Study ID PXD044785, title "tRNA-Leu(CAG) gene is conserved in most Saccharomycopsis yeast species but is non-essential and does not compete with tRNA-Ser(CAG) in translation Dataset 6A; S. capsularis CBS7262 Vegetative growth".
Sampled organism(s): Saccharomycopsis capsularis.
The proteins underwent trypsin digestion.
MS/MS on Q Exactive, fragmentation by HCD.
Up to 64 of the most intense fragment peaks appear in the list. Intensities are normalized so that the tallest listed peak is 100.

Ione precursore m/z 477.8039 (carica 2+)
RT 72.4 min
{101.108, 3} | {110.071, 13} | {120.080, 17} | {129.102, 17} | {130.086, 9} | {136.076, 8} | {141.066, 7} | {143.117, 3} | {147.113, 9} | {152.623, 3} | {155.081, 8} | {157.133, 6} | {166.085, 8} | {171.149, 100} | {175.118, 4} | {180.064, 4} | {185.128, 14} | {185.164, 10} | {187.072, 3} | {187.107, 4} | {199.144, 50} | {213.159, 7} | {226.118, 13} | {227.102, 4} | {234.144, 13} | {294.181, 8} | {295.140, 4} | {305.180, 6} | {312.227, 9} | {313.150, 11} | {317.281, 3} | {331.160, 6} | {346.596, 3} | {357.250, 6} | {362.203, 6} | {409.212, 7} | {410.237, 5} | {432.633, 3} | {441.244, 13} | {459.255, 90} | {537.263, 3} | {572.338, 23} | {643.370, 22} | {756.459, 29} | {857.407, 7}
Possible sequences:
* VVLALPGASK 0.99
Modifications: none
Theoretical neutral mass: 953.5910 Da
Matched intensity: 78%
Neutral mass: 953.593 Da
Order not shown by the fragments: none
Labelled peaks: 147.113: y(1); 234.144: y(2); 305.180: y(3); 362.203: y(4); 459.255: y(5); 572.338: y(6); 643.370: y(7); 756.459: y(8); 199.144: b(2); 312.227: b(3); 129.102: y(1)-H2O; 130.086: y(1)-NH3; 441.244: y(5)-H2O; 171.149: a(2); 155.081: int. PG; 157.133: int. LA-CO; 185.128: int. LA; 185.164: int. VL-CO; 213.159: int. VL; 226.118: int. PGA; 313.150: int. PGAS; 101.108: K immonium